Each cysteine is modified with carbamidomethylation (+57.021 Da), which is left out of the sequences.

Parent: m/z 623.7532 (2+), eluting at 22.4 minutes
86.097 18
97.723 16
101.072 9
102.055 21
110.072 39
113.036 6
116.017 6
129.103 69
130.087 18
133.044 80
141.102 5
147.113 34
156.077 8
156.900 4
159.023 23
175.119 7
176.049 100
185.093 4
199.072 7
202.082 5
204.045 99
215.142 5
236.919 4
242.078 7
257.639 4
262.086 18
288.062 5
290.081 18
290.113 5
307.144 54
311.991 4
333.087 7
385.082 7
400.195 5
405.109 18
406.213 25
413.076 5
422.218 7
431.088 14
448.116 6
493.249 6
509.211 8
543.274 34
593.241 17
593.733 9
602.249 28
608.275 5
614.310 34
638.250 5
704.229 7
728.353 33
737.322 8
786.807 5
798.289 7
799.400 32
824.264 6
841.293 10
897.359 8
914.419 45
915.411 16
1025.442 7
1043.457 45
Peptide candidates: {"(carb)-CEDANAHVCK": "90%"}
PTMs: carbamylation on the N-terminus; Precursor mass error: +4.2 ppm; Bond coverage: 9 of 9; From protein: ShKT domain-containing protein (NEMVEDRAFT_v1g240969, A7RVH8); Location: 171-180; Neutral mass: 1245.492 Da
Assigned peaks: y1 at 147.11 | y2 at 307.14 | y3 at 406.21 | y4 at 543.27 | y5 at 614.31 | y6 at 728.35 | y7++ at 400.20 | y8 at 914.42 | y9 at 1043.46 | b1 at 204.05 | b2 at 333.09 | b3 at 448.12 | b6 at 704.23 | b7 at 841.29 | y1-H2O at 129.10 | y1-NH3 at 130.09 | y9-H2O at 1025.44 | b7-NH3 at 824.26 | a1 at 176.05 | int. NAHV at 422.22 | imm E at 102.06 | imm H at 110.07 | imm C(cam) at 133.04

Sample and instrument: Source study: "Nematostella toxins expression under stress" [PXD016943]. Taxon: Nematostella vectensis. The study asks how abiotic stress affects venom (toxin) production in the sea anemone Nematostella vectensis from populations along a latitudinal cline. For proteomics, female polyps from a Massachusetts and a North Carolina population were exposed to a combined stress (heat, salinity, UV) or kept at control conditions, and their proteomes were compared by label-free quantification, with control and stress samples run in pairs and technical triplicates. Sample conditions: material: whole polyps (3 females pooled); strain: North Carolina population; treatment: control (20 °C, normal conditions). Protease used: trypsin. MS instrument: Q Exactive | fragmentation: HCD.